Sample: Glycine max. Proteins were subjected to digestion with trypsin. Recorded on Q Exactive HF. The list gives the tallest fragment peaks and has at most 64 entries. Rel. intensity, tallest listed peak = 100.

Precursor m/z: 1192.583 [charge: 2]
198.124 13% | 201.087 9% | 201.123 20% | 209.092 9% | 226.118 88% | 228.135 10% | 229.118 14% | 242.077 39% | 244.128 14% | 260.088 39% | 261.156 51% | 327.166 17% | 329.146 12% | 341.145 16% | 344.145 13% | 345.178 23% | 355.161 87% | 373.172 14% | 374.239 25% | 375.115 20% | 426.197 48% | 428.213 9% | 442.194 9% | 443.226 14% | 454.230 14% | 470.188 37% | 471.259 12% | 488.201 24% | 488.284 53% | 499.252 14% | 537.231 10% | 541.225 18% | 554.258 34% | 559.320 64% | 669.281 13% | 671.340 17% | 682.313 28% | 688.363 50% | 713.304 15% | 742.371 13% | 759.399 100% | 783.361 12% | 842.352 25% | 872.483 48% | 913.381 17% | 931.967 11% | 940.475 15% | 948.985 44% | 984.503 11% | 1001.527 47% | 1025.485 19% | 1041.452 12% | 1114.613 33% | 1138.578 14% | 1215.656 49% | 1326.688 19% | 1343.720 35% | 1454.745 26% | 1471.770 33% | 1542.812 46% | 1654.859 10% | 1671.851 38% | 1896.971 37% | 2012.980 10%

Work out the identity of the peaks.
y2+ 261.156; y3+ 374.239; y4+ 488.284; y5+ 559.320; y6+ 688.363; y7+ 759.399; y8+ 872.483; y9+ 1001.527; y10+ 1114.613; y11+ 1215.656; y12+ 1343.720; y13+ 1471.770; y14+ 1542.812; y15+ 1671.851; y17+ 1896.971; y17++ 948.985; b3+ 260.088; b4+ 373.172; b5+ 488.201; b7+ 713.304; b8+ 842.352; b9+ 913.381; b10+ 1041.452; y2-NH3+ 244.128; y4-NH3+ 471.259; y6-NH3+ 671.340; y7-NH3+ 742.371; y9-NH3+ 984.503; y12-NH3+ 1326.688; y13-NH3+ 1454.745; y17-NH3++ 940.475; b3-H2O+ 242.077; b4-H2O+ 355.161; b5-H2O+ 470.188; a4+ 345.178; int. PQ-CO 198.124; int. EA 201.087; int. DI-CO 201.123; int. PQ 226.118; int. NL 228.135; int. DI 229.118; int. QEA 329.146; int. DPQ 341.145; int. DID 344.145; int. PQEA 426.197; int. EANL 428.213; int. IDPQ 454.230; int. PQEAQ 554.258; int. PQEAQQ 682.313

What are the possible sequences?
GSDIDPQEAQQTLEIAEANLNK
Conf.: 99%

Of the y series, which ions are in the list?
y2, y3, y4, y5, y6, y7, y8, y9, y10, y11, y12, y13, y14, y15 and y17.